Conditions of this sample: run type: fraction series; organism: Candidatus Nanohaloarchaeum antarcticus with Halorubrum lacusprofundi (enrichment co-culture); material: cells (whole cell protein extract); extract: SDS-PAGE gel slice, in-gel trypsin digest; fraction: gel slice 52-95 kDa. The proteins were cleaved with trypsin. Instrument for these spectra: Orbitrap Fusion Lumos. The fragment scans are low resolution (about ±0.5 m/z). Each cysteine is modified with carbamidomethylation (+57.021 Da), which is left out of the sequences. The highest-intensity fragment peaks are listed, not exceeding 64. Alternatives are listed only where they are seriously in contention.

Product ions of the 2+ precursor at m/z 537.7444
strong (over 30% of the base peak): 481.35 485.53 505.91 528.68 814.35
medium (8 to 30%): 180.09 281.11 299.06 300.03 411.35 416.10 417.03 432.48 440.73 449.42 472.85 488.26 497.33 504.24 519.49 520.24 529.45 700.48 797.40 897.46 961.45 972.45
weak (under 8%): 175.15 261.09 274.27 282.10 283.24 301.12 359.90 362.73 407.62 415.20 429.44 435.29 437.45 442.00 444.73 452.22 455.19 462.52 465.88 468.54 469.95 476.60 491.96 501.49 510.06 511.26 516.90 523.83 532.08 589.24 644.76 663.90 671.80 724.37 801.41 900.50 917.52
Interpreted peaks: [(175.15, "y1"), (274.27, "y2"), (411.35, "y3"), (700.48, "y5"), (814.35, "y6"), (961.45, "y7"), (481.35, "y7++"), (261.09, "b2"), (801.41, "b6"), (900.50, "b7"), (797.40, "y6-NH3"), (528.68, "prec-H2O++")]
Matches: {"IM(ox)NCEHVR": "98%"}
Chemical formula: C42H71N15O14S2; Monoisotopic mass: 1073.4746 Da; Error: -0.4 ppm; Intensity explained: 33%